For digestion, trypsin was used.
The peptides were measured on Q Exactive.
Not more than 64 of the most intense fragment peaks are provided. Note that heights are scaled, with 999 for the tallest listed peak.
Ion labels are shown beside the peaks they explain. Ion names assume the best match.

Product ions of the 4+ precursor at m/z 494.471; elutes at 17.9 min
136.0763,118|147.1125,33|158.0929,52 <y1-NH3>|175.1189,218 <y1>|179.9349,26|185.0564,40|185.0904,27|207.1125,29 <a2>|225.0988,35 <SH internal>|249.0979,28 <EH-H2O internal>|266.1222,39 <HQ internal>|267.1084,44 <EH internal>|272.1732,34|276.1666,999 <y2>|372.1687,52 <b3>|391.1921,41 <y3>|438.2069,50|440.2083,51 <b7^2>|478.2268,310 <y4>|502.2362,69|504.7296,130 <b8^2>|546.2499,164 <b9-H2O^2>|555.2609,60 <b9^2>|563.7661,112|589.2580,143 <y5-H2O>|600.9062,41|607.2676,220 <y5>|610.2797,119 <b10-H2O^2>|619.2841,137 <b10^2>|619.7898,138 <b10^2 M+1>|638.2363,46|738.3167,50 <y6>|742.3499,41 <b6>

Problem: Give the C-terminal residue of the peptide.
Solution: Arginine, i.e. R.

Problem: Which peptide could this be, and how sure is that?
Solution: FSHQIEHETQMESDTR
P(correct): 99%
Not ruled out: n/a

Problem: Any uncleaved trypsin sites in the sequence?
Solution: It has none.

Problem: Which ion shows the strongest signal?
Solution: The peak at m/z 276.1666 belongs to y2, i.e. the last 2 residues (TR), charge 1+.

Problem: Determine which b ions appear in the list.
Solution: b3, b6, b7, b8, b9 and b10.